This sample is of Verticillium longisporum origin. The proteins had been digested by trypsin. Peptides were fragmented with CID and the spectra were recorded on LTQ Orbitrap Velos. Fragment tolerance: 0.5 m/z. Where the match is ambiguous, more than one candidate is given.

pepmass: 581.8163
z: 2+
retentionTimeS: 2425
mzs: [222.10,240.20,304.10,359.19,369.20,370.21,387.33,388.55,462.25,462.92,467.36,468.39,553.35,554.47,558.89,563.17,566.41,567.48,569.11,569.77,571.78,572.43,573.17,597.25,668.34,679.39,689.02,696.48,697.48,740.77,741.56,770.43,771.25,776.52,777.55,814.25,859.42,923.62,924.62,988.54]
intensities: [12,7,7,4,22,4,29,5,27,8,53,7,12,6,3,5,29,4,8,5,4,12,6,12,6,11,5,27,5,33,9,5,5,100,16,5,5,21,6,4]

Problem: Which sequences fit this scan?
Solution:
- (pyro)-QKFPLVYER: 0.99

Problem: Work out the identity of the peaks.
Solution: {"222.10": "b2-H2O", "240.20": "b2", "304.10": "y2", "359.19": "a3", "369.20": "b3-H2O", "387.33": "b3", "462.25": "y7++", "467.36": "y3", "468.39": "y3 13C", "566.41": "y4", "567.48": "y4 13C", "679.39": "y5", "696.48": "b6", "697.48": "b6 13C", "776.52": "y6", "777.55": "y6 13C", "859.42": "b7", "923.62": "y7", "924.62": "y7 13C", "988.54": "b8"}

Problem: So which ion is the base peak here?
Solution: What appears at m/z 776.52 is y6, namely the last 6 residues (PLVYER), charge 1+.

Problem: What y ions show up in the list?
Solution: y2, y3, y4, y5, y6 and y7.

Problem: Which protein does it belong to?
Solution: glucan endo-1,3-beta-D-glucosidase (BN1723_012082, A0A0G4LEE6), residues 1168 to 1176 (other genes whose proteins hold it: 4).